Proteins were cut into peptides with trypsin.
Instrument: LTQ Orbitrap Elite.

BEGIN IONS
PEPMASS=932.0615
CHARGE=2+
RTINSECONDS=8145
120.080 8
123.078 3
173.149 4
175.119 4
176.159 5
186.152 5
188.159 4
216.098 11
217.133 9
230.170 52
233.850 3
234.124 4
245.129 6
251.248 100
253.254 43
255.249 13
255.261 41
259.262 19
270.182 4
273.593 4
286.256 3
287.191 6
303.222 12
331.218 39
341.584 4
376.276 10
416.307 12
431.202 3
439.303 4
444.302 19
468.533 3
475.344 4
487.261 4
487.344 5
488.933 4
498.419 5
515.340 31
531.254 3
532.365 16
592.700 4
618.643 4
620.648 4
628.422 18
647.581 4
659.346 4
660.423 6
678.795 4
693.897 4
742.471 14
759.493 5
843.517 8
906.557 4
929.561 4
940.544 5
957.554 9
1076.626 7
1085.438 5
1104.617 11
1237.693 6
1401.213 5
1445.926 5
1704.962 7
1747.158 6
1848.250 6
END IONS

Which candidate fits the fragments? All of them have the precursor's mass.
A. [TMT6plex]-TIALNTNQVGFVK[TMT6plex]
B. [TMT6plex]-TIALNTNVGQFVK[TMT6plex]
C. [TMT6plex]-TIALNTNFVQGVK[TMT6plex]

C - [TMT6plex]-TIALNTNFVQGVK[TMT6plex].

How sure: firm, 99%
Fragment annotation:
120.080  imm. F
230.170  cleaved tag
303.222  a(1)
331.218  b(1)
376.276  y(1)
416.307  a(2)
444.302  b(2)
475.344  y(2)
487.344  a(3)
515.340  b(3)
532.365  y(3)
628.422  b(4)
660.423  y(4)
742.471  b(5)
759.493  y(5)
843.517  b(6)
906.557  y(6)
929.561  a(7)
957.554  b(7)
1076.626  a(8)
1104.617  b(8)